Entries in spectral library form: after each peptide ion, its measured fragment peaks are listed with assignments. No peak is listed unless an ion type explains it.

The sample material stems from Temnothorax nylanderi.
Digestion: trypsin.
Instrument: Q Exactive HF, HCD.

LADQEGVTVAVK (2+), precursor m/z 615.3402
mz[129.102] = 232 "y1-H2O"
mz[130.087] = 190 "y1-NH3"
mz[147.113] = 415 "y1"
mz[157.134] = 999 "a2"
mz[185.129] = 659 "b2"
mz[246.182] = 200 "y2"
mz[258.145] = 71 "internal GVT"
mz[272.162] = 86 "a3"
mz[300.157] = 206 "b3"
mz[315.132] = 109 "internal ADQ"
mz[317.221] = 369 "y3"
mz[373.136] = 96 "internal DQE"
mz[456.761] = 88 "y9-H2O^2"
mz[517.335] = 479 "y5"
mz[673.426] = 740 "y7"
mz[784.460] = 113 "y8-H2O"
mz[802.463] = 682 "y8"
mz[913.505] = 234 "y9-NH3"
mz[930.528] = 150 "y9"
mz[1027.541] = 86 "y10-H2O"
mz[1045.561] = 492 "y10"
mz[1116.592] = 279 "y11"
Match probability: 0.99